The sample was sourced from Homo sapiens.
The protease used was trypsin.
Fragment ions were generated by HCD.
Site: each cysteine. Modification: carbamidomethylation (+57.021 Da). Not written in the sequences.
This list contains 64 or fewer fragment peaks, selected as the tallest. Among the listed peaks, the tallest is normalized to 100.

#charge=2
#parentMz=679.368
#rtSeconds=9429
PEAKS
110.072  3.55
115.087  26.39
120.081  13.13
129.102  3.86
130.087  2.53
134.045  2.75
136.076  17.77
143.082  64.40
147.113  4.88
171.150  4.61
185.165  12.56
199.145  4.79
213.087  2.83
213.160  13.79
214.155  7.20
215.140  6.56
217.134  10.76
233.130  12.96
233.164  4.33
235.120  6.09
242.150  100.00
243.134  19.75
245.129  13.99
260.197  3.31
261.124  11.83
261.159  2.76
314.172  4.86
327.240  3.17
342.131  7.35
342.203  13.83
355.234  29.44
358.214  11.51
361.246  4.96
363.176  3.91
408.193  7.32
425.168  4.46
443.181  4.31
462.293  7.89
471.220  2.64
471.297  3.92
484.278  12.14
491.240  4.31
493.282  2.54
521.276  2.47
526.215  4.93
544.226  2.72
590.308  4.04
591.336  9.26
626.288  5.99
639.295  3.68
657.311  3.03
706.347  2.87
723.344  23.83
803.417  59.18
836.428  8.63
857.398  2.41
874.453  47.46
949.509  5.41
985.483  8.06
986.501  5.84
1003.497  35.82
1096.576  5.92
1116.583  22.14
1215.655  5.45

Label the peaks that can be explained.
| m/z | ion |
|---|---|
| 147.113 | y1 +K |
| 260.197 | y2 +L |
| 361.246 | y3 +T |
| 462.293 | y4 +T |
| 591.336 | y5 +E |
| 803.417 | y7 +PD |
| 874.453 | y8 +A |
| 1003.497 | y9 +E |
| 1116.583 | y10 +L |
| 1215.655 | y11 +V |
| 143.082 | b1 +(+43.01)-V |
| 242.150 | b2 +V |
| 355.234 | b3 +L |
| 484.278 | b4 +E |
| 129.102 | y1-H2O |
| 130.087 | y1-NH3 |
| 985.483 | y9-H2O |
| 115.087 | a1 |
| 214.155 | a2 |
| 327.240 | a3 |
| 185.165 | internal-VL-CO |
| 213.087 | internal-PD |
| 213.160 | internal-VL |
| 215.140 | internal-TL |
| 243.134 | internal-LE |
| 314.172 | internal-LEA |
| 342.131 | internal-PDE |
| 342.203 | internal-VLE |
| 443.181 | internal-PDET |
| 544.226 | internal-PDETT |
| 657.311 | internal-PDETTL |

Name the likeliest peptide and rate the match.
* (+43.01)-VVLEAPDETTLK - high, 99%